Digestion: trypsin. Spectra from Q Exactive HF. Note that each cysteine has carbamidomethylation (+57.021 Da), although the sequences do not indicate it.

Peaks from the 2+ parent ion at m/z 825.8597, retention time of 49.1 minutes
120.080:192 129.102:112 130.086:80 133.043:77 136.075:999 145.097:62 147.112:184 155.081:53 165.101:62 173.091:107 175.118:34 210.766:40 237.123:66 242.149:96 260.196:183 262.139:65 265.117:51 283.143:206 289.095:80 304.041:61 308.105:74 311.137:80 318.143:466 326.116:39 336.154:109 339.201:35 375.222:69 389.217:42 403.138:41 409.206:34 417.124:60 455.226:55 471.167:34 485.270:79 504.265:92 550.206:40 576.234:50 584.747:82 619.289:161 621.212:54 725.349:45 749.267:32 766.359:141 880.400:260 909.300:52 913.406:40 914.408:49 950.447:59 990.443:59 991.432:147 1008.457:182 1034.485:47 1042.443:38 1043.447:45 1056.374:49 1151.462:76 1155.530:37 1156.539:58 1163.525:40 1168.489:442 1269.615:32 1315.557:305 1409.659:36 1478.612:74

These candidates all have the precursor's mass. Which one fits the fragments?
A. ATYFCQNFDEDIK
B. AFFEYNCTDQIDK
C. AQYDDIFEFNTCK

A (ATYFCQNFDEDIK). b and y ions that find a matching peak: 14 for A, 3 for B and 1 for C.

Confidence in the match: 99%
Peak annotations: 147.112 is y1, 260.196 is y2, 375.222 is y3, 504.265 is y4, 619.289 is y5, 766.359 is y6, 880.400 is y7, 1008.457 is y8, 1168.489 is y9, 584.747 is y9++, 1315.557 is y10, 1478.612 is y11, 173.091 is b2, 336.154 is b3, 129.102 is y1-H2O, 130.086 is y1-NH3, 990.443 is y8-H2O, 991.432 is y8-NH3, 1151.462 is y9-NH3, 576.234 is y9-NH3++, 155.081 is b2-H2O, 318.143 is b3-H2O, 145.097 is a2, 237.123 is int. TY-CO, 265.117 is int. TY, 283.143 is int. YF-CO, 289.095 is int. CQ, 308.105 is int. FC, 311.137 is int. YF, 403.138 is int. CQN, 471.167 is int. YFC, 550.206 is int. FCQN, 120.080 is imm. F, 133.043 is imm. C(cam), 136.075 is imm. Y